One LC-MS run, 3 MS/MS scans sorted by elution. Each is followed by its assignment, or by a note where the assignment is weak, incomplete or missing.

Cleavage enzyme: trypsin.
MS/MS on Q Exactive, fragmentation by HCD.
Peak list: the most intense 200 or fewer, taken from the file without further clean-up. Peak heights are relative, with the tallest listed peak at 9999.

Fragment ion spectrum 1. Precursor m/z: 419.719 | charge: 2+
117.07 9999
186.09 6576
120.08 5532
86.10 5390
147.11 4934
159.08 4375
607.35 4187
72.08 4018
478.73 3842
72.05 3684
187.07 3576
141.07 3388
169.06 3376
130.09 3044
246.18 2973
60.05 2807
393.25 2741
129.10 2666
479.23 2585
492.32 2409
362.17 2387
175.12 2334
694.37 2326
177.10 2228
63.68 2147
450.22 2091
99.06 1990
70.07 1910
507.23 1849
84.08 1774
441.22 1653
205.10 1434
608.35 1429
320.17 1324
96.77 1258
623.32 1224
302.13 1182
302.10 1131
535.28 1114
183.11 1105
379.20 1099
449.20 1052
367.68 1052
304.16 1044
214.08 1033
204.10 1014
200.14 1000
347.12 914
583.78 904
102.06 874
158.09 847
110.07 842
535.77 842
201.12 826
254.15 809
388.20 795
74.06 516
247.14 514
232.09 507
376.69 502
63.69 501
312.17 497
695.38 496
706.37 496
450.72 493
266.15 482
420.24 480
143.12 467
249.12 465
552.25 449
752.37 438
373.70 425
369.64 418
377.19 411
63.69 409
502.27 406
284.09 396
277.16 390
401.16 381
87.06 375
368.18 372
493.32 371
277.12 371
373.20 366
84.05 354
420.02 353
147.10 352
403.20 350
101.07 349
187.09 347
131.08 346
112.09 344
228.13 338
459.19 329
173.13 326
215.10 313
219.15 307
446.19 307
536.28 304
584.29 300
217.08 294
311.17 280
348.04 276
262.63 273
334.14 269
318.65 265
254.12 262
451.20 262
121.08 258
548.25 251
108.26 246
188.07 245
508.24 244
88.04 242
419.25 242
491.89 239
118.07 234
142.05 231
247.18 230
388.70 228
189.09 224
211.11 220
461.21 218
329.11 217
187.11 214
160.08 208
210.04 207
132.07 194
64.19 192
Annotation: 147.11 y1, 246.18 y2, 393.25 y3, 492.32 y4, 607.35 y5, 694.37 y6, 232.09 b2, 347.12 b3, 446.19 b4, 129.10 y1-H2O, 130.09 y1-NH3, 214.08 b2-H2O, 329.11 b3-H2O, 117.07 a1, 204.10 a2, 302.13 int. SDV, 362.17 int. DVF, 449.20 int. SDVF, 60.05 imm S, 72.08 imm V, 84.08 imm K-NH3, 88.04 imm D, 120.08 imm F, 118.07 a1 isotope, 121.08 imm F isotope, 247.18 y2 isotope, 493.32 y4 isotope, 608.35 y5 isotope, 695.38 y6 isotope
Candidate: (+57.02)-SSDVFVK
Probability: 80%

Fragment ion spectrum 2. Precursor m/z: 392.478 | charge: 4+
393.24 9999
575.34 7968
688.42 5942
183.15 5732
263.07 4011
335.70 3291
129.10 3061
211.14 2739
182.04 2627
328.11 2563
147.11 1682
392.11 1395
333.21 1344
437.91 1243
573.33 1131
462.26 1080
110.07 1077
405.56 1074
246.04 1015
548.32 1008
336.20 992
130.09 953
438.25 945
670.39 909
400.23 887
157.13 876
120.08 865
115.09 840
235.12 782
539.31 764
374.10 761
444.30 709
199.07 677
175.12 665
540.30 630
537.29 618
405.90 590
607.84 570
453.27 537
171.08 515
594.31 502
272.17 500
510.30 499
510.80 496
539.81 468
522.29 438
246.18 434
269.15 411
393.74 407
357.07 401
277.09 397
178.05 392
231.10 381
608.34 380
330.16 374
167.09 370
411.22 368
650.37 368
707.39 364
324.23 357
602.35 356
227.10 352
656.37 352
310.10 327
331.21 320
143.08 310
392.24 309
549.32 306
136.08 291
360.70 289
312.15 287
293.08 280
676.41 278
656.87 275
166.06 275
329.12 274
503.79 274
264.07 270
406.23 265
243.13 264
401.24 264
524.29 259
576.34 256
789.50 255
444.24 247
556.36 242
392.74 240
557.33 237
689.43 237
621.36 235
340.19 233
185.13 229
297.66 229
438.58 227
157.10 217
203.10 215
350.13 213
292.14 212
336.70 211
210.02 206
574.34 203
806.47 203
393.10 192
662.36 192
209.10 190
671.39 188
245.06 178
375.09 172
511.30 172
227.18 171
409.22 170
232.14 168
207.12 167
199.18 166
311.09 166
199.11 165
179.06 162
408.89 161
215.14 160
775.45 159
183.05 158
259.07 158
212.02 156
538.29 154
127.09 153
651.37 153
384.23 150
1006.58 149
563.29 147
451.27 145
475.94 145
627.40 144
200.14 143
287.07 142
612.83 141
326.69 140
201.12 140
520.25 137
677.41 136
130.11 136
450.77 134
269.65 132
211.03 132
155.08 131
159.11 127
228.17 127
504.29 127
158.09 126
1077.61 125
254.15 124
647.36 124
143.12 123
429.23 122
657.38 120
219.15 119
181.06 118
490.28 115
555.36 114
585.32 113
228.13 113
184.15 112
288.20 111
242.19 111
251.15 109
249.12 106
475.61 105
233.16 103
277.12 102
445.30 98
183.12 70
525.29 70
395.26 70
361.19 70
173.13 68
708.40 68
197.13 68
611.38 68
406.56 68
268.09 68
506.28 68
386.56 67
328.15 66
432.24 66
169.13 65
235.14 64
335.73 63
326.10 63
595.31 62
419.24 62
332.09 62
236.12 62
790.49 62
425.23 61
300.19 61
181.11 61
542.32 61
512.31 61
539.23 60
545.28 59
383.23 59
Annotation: 175.12 y1, 272.17 y2, 400.23 y3, 594.31 y4, 297.66 y4 2+, 707.39 y5, 806.47 y6, 1006.58 y8, 503.79 y8 2+, 1077.61 y9, 539.31 y9 2+, 607.84 y10 2+, 405.56 y10 3+, 656.37 y11 2+, 437.91 y11 3+, 475.61 y12 3+, 143.08 b2, 490.28 b5, 158.09 y1-NH3, 647.36 y11-H2O 2+, 115.09 a2, 228.17 a3, 300.19 int. SIV, 409.22 int. HASI, 419.24 int. ALPH, 506.28 int. PHASI, 110.07 imm H, 401.24 y3 isotope, 405.90 y10 3+ isotope, 406.23 y10 3+ 2nd isotope, 406.56 y10 3+ 3rd isotope, 438.25 y11 3+ isotope, 438.58 y11 3+ 2nd isotope, 475.94 y12 3+ isotope, 504.29 y8 2+ isotope, 539.81 y9 2+ isotope, 595.31 y4 isotope, 608.34 y10 2+ isotope, 656.87 y11 2+ isotope, 708.40 y5 isotope
Candidate: AALPHASIVLH(+57.02)QPR
Probability: 70%

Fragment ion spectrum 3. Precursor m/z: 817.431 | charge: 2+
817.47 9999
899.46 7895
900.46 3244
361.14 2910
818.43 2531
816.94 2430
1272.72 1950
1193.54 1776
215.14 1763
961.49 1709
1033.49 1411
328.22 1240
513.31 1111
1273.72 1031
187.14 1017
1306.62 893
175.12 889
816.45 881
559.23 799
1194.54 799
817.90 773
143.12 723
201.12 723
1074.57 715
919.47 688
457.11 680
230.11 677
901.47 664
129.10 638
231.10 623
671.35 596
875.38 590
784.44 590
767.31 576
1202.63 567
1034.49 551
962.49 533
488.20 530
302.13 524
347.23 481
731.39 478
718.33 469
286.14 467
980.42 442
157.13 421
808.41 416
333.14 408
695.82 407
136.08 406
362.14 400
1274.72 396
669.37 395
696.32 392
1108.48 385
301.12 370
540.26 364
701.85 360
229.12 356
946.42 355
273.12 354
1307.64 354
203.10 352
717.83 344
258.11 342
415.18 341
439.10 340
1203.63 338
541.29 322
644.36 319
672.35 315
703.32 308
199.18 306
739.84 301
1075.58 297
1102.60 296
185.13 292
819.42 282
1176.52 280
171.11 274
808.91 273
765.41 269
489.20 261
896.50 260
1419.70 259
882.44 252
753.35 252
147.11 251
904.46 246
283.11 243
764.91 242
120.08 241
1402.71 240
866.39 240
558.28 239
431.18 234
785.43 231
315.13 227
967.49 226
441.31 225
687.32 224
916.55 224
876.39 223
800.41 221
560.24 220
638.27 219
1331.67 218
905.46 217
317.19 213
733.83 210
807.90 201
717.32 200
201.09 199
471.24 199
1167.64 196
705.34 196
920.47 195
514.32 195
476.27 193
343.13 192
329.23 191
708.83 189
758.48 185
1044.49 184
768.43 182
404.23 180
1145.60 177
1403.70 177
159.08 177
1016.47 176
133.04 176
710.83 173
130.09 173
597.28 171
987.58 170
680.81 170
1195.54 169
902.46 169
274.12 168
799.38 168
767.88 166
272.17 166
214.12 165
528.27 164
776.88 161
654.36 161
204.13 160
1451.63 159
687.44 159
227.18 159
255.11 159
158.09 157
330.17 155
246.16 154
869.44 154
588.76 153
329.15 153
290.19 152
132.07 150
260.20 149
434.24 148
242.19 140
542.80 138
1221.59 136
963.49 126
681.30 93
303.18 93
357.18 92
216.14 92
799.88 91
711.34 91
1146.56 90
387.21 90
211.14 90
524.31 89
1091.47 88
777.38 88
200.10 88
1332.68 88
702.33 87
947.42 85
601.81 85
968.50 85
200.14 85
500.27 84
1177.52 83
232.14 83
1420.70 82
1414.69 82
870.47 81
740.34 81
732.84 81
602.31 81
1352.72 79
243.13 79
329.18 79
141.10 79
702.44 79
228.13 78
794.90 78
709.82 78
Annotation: 175.12 y1, 246.16 y2, 317.19 y3, 513.31 y5, 644.36 y6, 731.39 y7, 919.47 y9, 1193.54 y11, 597.28 y11 2+, 1306.62 y12, 1419.70 y13, 215.14 b2, 328.22 b3, 441.31 b4, 158.09 y1-NH3, 800.41 y8-H2O, 1176.52 y11-NH3, 588.76 y11-NH3 2+, 701.85 y13-NH3 2+, 187.14 a2, 387.21 int. IIC(+57.02), 133.04 imm C(cam), 216.14 b2 isotope, 329.23 b3 isotope, 514.32 y5 isotope, 920.47 y9 isotope, 1177.52 y11-NH3 isotope, 1194.54 y11 isotope, 1195.54 y11 2nd isotope, 1420.70 y13 isotope
Candidate: TIIIC(+57.02)NTSSMPVAAR
Probability: 90%